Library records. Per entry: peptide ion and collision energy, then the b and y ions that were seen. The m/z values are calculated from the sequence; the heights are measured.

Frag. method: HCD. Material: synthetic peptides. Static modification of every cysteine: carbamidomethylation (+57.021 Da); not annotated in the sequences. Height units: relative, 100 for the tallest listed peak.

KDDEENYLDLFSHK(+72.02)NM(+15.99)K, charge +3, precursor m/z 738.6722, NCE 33
147.113/24.4 = y1
244.129/15.0 = b2
294.148/10.8 = y2
359.156/12.8 = b3
366.146/2.5 = b6 2+
373.187/14.9 = y5 2+
408.191/19.8 = y3
416.703/22.1 = y6 2+
447.677/7.7 = b7 2+
488.199/7.6 = b4
490.237/16.1 = y7 2+
504.219/1.6 = b8 2+
546.779/14.5 = y8 2+
561.733/6.3 = b9 2+
604.292/8.2 = y9 2+
608.307/30.6 = y4
617.241/15.5 = b5
660.834/6.4 = y10 2+
731.284/60.3 = b6
735.325/2.3 = b12 2+
742.366/6.8 = y11 2+
745.366/31.6 = y5
799.388/8.2 = y12 2+
832.398/66.4 = y6
863.909/6.6 = y13 2+
894.348/65.3 = b7
903.913/6.0 = b14 2+
928.430/7.6 = y14 2+
960.934/7.9 = b15 2+
979.467/44.2 = y7
985.944/6.8 = y15 2+
1007.432/13.9 = b8
1034.452/4.6 = b16 2+
1043.457/15.6 = y16 2+
1092.551/17.6 = y8
1122.459/100.0 = b9
1207.578/38.6 = y9
1235.543/26.0 = b10
1320.662/15.3 = y10
1382.611/4.6 = b11
1469.643/3.1 = b12
1483.725/3.7 = y11

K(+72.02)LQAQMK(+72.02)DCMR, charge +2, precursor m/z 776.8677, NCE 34
175.119/28.1 = y1
306.159/13.1 = y2
314.207/100.0 = b2
442.266/91.5 = b3
513.303/20.8 = b4
641.362/6.9 = b5
772.402/3.9 = b6
972.518/2.0 = b7

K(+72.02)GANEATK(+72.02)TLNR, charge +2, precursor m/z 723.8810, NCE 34
175.119/15.2 = y1
258.145/47.9 = b2
289.162/17.4 = y2
329.182/77.0 = b3
402.246/18.9 = y3
443.225/16.7 = b4
503.294/48.3 = y4
572.267/18.7 = b5
643.305/2.7 = b6
703.410/33.6 = y5
744.352/2.8 = b7
804.457/77.5 = y6
875.495/100.0 = y7
1004.537/51.3 = y8
1118.580/73.3 = y9
1189.617/46.4 = y10
1246.639/76.7 = y11

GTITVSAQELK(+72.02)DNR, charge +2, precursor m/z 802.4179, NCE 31
159.076/6.9 = b2
175.119/8.7 = y1
272.160/7.5 = b3
289.162/29.8 = y2
373.208/19.3 = b4
404.189/13.5 = y3
472.277/4.2 = b5
487.749/0.9 = y7 2+
559.309/1.6 = b6
566.783/0.6 = y9 2+
604.305/12.7 = y4
630.346/1.7 = b7
658.341/0.5 = b12 2+
666.841/0.5 = y11 2+
717.389/18.5 = y5
846.432/15.1 = y6
887.447/0.5 = b9
974.490/25.7 = y7
1000.531/0.4 = b10
1045.527/27.4 = y8
1132.559/100.0 = y9
1200.647/0.2 = b11
1231.628/23.4 = y10
1315.674/1.2 = b12
1332.675/16.9 = y11
1429.717/0.1 = b13
1445.759/0.2 = y12

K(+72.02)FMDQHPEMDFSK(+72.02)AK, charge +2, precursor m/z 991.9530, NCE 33
147.113/25.0 = y1
218.150/19.0 = y2
348.192/36.6 = b2
418.266/19.6 = y3
479.232/15.3 = b3
505.298/13.3 = y4
594.259/15.0 = b4
652.366/26.9 = y5
767.393/9.8 = y6
859.377/36.0 = b6
898.434/11.4 = y7
1124.529/100.0 = y9
1261.588/12.3 = y10
1331.539/10.5 = b10
1504.674/9.4 = y12
1565.640/9.5 = b12